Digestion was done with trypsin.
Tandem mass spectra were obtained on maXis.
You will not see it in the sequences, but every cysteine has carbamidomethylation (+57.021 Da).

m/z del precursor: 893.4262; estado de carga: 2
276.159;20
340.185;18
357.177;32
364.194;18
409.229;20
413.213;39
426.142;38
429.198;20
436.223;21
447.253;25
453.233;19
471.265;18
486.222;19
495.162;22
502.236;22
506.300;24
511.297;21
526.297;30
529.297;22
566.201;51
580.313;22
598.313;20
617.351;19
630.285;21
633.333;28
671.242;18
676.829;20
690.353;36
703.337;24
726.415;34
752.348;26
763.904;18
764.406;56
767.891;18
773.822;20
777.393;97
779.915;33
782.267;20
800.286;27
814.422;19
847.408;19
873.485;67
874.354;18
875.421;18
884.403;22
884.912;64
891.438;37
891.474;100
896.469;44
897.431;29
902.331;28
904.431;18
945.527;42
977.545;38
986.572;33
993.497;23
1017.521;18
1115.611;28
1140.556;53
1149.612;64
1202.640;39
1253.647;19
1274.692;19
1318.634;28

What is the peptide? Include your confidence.
(-17.03)-QPGCSASELFSILHEK
Reliability: 99%

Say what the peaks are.
276.159 is y2 +EK, 413.213 is y3 +H, 526.297 is y4 +L, 726.415 is y6 +SI, 873.485 is y7 +F, 986.572 is y8 +L, 1115.611 is y9 +E, 1202.640 is y10 +S, 426.142 is b4, 671.242 is b7 +SAS, 800.286 is b8 +E, 752.348 is y13-NH3²⁺, 495.162 is b5-H2O, 566.201 is b6-H2O, 782.267 is b8-H2O, 884.912 is precursor-NH3²⁺

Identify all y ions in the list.
y2, y3, y4, y6, y7, y8, y9 and y10.

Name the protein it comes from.
AP-2 complex subunit alpha-1 (ALPHA-ADR, Q8LPL6), residues 503 to 518 (shared; other genes: 8).

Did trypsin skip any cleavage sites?
There are none.